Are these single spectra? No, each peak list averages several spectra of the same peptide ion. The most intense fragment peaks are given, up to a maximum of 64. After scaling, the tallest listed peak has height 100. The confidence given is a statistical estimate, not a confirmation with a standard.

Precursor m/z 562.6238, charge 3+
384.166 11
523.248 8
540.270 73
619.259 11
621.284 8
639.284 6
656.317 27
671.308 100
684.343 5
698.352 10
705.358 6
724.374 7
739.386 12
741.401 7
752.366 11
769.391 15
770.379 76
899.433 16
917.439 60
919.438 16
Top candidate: ALLENDIFVMTTYR (90%)
Calculated monoisotopic mass: 1684.8494 Da
Share of listed intensity explained: 84%
Peak labels: 671.308 = y5, 770.379 = y6, 540.270 = y4, 917.439 = y7, 656.317 = b6, 899.433 = b8-NH3, 769.391 = b7, 752.366 = b7-NH3, 523.248 = y4-NH3, 621.284 = y10-H2O²⁺, 741.401 = a7, 639.284 = b6-NH3

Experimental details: The sample is from Zea mays. Fragmentation was carried out by CID.